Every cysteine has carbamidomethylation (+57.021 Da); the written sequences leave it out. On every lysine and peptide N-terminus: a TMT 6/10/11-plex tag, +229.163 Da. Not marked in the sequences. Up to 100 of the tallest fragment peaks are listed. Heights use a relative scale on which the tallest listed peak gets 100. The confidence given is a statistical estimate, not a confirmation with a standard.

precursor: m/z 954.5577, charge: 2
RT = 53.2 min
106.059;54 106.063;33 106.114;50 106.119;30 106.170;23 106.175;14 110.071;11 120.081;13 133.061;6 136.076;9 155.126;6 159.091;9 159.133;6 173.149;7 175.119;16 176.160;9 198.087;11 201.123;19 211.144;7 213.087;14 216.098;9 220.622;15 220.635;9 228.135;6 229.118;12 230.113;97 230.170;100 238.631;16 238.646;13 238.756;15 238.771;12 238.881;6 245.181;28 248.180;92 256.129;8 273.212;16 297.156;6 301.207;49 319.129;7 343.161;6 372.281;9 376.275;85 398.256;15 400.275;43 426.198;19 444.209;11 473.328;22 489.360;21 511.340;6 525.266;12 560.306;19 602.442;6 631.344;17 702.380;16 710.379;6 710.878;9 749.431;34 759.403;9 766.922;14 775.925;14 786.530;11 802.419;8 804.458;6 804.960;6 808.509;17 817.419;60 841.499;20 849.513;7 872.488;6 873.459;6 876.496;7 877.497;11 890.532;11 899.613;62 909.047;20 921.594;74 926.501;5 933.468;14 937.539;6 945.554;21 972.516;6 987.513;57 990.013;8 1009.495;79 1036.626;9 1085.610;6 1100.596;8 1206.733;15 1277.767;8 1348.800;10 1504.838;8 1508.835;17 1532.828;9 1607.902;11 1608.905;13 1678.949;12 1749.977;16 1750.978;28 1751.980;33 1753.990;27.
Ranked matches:
  AVCAAGIDLPSLIK plus a sodium ion in place of a proton (+21.982 Da), site not determined - highly likely, 90%
Measured neutral mass: 1907.101 Da
Peaks accounted for:
cleaved tag: 230.170
a1: 273.212
b1: 301.207
a2: 372.281
y1: 376.275
b2: 400.275
y2: 489.360
b3: 560.306
y3: 602.442
b4: 631.344
b5: 702.380
b6: 759.403
y5: 786.530
y13^2+: 804.458
y13^2+ isotope: 804.960
b7: 872.488
y6: 899.613
precursor-H2O^2+: 945.554
b8: 1009.495
y7: 1036.626
y9: 1206.733
y10: 1277.767
y11: 1348.800
a13: 1504.838
y12: 1508.835
b13: 1532.828
y13: 1607.902
y13 isotope: 1608.905

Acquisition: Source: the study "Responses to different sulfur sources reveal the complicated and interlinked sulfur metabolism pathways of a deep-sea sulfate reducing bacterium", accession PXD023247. Derived from Oceanidesulfovibrio marinus. Sample details: run type: fraction series; strain: CS1; material: cells. Peptides were generated by digestion with trypsin. Acquired on Q Exactive Plus with HCD.